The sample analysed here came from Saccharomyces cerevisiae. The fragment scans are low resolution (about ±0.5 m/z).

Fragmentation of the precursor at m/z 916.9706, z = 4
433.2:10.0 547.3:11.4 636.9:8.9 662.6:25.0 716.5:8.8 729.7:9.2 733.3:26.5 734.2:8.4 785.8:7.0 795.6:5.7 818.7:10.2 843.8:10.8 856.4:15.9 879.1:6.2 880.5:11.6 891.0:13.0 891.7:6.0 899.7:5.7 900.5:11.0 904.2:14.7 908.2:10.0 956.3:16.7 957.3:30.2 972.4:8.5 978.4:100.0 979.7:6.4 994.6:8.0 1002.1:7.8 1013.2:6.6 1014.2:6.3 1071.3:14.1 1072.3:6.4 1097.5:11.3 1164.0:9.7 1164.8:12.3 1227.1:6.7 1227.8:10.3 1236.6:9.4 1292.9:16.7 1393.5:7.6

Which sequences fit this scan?
1. (+229.16)-C(+57.02)QPWNK(+229.16)GQLDLINDGEGSLSNFADNGK(+229.16)	firm, 99%

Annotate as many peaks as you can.
b22+++	978.4
y5	733.3
y4	662.6
b19++	1292.9
b14++	1071.3
y6	880.5
y3	547.3
b10++	843.8
y2	433.2
b16++	1164.0
b18++	1236.6
b8++	729.7
b6++	636.9
y5-NH3	716.5
y5 M+1	734.2
y7	994.6
b21++	1393.5
b9++	785.8
b18-H2O++	1227.1

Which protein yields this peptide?
Cysteine--tRNA ligase (YNL247W, P53852), residues 309 to 335.

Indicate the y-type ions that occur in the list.
y2, y3, y4, y5, y6 and y7.